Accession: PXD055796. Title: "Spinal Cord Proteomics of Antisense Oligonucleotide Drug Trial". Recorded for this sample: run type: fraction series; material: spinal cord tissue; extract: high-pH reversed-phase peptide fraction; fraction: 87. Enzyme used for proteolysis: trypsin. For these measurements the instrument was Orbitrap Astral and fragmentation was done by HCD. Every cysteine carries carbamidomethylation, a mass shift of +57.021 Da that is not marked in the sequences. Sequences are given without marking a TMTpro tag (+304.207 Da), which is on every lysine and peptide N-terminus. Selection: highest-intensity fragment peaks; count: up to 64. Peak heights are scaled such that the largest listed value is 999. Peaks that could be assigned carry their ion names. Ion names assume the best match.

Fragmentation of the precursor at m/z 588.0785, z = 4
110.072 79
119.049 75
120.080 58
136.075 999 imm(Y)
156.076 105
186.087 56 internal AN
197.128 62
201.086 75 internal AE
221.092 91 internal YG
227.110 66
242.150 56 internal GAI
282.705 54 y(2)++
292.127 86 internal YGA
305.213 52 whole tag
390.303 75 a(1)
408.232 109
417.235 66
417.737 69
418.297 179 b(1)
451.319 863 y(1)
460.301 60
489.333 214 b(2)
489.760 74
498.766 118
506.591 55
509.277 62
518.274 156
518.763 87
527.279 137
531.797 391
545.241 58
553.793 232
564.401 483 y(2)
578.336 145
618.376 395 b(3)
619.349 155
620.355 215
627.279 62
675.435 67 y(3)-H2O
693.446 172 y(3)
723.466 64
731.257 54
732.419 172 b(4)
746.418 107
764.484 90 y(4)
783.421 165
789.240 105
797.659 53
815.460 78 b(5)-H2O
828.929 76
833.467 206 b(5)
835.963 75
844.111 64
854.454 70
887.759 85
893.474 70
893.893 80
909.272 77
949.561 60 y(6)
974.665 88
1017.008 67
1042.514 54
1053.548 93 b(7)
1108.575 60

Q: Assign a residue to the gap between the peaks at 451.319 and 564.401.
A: Between the peaks lies a gap of 113.082, matching leucine or isoleucine (L/I), for which the residue mass is 113.084.

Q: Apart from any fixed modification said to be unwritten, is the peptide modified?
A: No reportable modification.

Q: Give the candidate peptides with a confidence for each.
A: IAENTYGAIYANAELK - 0.99

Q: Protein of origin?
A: Contactin-1 (CNTN1, Q12860), residues 392 to 407.

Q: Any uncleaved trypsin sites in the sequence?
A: No site was missed.

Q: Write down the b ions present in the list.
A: b1, b2, b3, b4, b5 and b7.

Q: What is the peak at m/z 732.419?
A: The ion at m/z 732.419 is b(4), corresponding to the first 4 residues (IAEN), charge 1+.